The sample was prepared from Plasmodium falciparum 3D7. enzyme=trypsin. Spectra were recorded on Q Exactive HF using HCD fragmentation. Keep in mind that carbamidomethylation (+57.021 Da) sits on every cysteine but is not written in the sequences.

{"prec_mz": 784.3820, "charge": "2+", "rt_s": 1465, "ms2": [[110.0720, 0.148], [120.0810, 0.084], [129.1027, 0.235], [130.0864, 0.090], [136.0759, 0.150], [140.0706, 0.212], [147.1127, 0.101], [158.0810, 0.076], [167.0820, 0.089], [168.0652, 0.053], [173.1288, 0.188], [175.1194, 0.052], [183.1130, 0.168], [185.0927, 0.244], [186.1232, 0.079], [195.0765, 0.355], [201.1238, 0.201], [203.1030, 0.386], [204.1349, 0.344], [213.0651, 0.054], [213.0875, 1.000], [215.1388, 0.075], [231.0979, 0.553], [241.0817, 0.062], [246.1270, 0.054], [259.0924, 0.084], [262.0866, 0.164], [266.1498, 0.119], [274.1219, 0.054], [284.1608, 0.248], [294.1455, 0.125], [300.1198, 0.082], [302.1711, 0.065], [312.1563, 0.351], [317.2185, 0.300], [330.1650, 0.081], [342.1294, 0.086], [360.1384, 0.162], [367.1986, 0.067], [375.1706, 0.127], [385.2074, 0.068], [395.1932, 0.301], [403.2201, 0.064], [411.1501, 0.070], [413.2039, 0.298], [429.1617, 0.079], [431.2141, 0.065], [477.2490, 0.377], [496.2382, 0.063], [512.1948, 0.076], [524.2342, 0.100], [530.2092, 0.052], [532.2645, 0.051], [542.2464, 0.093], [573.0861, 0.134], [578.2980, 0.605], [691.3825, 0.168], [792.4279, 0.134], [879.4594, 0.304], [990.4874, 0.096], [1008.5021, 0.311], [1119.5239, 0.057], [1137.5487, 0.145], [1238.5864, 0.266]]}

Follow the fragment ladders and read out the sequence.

Precursor m/z = 784.3820, charge = 2+, neutral mass = 1566.749 Da.

y series | from C-terminus | start H2O + H+ (19.018):
y1 147.1127: +128.0949 = K
y2 204.1349: +57.0222 = G
y3 317.2185: +113.0836 = L/I
y4 477.2490: +160.0305 = C(+57.02)
y5 578.2980: +101.0490 = T
y6 691.3825: +113.0845 = L/I
y7 792.4279: +101.0454 = T
y8 879.4594: +87.0315 = S
y9 1008.5021: +129.0427 = E
y10 1137.5487: +129.0466 = E
y11 1238.5864: +101.0377 = T
Spacing between the final y ion and MH+: 329.17 = a stretch that the mass alone does not identify

b series, reading in from the N-terminus, initial value a proton (1.007):
b2 231.0979: +230.0906 = a mass that would fit E + T, or M + V
b3 330.1650: +99.0671 = V
b4 431.2141: +101.0491 = T

Partial sequence: <gap 230.0906>VTEESTLTCLGK. L is written for L/I.

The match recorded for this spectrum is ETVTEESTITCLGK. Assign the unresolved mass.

230.0906: ET, 230.090 by calculation
Total: 1566.745 Da calculated, 1566.749 Da from the precursor.

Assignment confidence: 99%
Peak labels:
| m/z | ion |
|---|---|
| 213.09 | b2-H2O |
| 578.30 | y5 |
| 231.10 | b2 |
| 203.10 | a2 |
| 477.25 | y4 |
| 312.16 | b3-H2O |
| 204.13 | y2 |
| 1008.50 | y9 |
| 879.46 | y8 |
| 317.22 | y3 |
| 413.20 | b4-H2O |
| 1238.59 | y11 |
| 129.10 | y1-H2O |
| 201.12 | int TV |
| 173.13 | int TV-CO |
| 691.38 | y6 |
| 183.11 | int TV-H2O |
| 262.09 | int TC |
| 360.14 | int TEE |
| 1137.55 | y10 |
| 792.43 | y7 |
| 375.17 | int ITC |
| 147.11 | y1 |
| 990.49 | y9-H2O |
| 542.25 | b5-H2O |
| 130.09 | y1-NH3 |
| 342.13 | int TEE-H2O |
| 259.09 | int EE |
| 330.17 | b3 |
| 186.12 | y2-H2O |
| 215.14 | int TI |
| 302.17 | a3 |
| 431.21 | b4 |
| 403.22 | a4 |
| 496.24 | y9-NH3 2+ |
| 241.08 | int EE-H2O |
| 246.13 | int CL-CO |
| 274.12 | int CL |